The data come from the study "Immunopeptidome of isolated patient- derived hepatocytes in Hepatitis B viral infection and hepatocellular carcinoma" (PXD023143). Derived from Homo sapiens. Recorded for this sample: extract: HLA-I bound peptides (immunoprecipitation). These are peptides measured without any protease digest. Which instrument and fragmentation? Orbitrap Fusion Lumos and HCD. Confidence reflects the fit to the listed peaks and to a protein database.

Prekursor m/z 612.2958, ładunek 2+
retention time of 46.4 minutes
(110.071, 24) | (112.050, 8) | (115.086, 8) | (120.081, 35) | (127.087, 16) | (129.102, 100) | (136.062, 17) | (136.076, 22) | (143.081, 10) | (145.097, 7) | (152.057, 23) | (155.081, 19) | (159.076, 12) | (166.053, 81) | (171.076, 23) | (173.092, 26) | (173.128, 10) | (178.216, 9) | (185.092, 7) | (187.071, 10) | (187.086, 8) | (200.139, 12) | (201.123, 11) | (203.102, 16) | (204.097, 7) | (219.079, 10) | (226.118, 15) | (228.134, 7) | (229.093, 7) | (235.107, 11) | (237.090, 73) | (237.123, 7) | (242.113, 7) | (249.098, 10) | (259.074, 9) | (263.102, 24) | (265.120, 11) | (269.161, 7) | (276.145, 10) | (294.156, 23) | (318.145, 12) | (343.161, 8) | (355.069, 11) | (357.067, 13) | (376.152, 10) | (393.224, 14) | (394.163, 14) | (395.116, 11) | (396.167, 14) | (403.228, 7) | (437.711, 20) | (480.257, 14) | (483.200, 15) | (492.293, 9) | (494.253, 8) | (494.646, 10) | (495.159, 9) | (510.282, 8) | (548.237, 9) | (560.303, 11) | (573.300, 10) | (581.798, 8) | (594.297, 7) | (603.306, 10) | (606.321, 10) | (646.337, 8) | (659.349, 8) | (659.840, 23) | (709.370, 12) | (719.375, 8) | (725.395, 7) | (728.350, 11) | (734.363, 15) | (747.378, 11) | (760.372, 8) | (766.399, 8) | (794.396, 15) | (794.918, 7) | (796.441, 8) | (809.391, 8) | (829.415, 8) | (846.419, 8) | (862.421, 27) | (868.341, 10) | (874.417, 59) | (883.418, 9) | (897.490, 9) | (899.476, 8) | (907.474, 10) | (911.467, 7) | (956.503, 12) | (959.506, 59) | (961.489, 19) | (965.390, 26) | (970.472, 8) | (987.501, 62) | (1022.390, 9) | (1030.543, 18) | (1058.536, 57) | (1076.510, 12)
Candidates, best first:
1. FDVQRNNIAM[Oxidation] [99%]
Mods: oxidation on M10
Formula: C51H82N16O17S
Theoretical neutral mass: 1222.5765 Da
Precursor mass error: +0.5 ppm
Share of listed intensity explained: 40%
Residues the ladder does not order: R5-N6
Fragment assignments:
120.081  imm F
166.053  y1
173.092  y2-CH4SO
219.079  y2-H2O
235.107  a2
237.090  y2
263.102  b2
343.161  int DVQ
437.711  b7^2+
494.253  b8^2+
734.363  y6
760.372  b6
846.419  a7
862.421  y7
874.417  b7
897.490  y8-CH4SO
959.506  a8
961.489  y8
970.472  b8-NH3
987.501  b8
1030.543  a9
1058.536  b9
1076.510  y9